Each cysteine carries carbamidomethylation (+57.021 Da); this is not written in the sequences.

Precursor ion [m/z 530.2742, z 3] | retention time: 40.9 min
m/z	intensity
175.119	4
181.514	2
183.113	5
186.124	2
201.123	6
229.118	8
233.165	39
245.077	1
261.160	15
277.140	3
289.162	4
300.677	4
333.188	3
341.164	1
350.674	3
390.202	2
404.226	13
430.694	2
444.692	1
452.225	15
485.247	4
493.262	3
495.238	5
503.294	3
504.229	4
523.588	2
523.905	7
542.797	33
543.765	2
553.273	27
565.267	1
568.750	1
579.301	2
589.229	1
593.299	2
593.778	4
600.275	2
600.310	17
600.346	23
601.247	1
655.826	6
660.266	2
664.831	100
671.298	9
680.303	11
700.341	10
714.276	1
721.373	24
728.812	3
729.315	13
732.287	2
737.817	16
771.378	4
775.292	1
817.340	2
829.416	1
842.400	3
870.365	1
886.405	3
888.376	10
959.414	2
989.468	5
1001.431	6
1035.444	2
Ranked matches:
1. FLEDVRNDPVAASR, probability 99%
PTMs: none
Chemical formula: C68H109N21O23
Calculated mass: 1587.8005 Da
Precursor error: +0.2 ppm
Matched intensity: 60%
Observed mass: 1587.801 Da
Stretches of unproven order: N7-D8, A12-S13
Annotation: 664.83 y12^2; 233.17 a2; 542.80 y10^2; 721.37 y13^2; 600.35 y6; 600.31 y11^2; 261.16 b2; 404.23 y4; 655.83 b12-17^2; 989.47 b8; 495.24 b8^2; 300.68 y6^2; 485.25 internal DVRN; 175.12 y1; 493.26 y9^2; 333.19 y3; 503.29 y5; 543.77 b9^2; 390.20 b3; 593.30 b10^2; 245.08 internal ED; 829.42 y8

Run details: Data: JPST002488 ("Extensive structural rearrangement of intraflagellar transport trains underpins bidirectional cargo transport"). The sample derives from Chlamydomonas reinhardtii. Recorded for this sample: strain: CC-4422 (dhc1b-3, mt+); genotype: dhc1b-3 temperature-sensitive dynein-2 heavy chain mutant; material: cilia; treatment: 34 °C for 10 hours, in situ DSSO cross-linking; medium: Tris-acetate-phosphate (TAP); extract: DSSO cross-linked peptides, size exclusion chromatography fraction; fraction: SEC B12. Cleaved with trypsin. The mass spectrometer used for acquisition was Orbitrap Eclipse.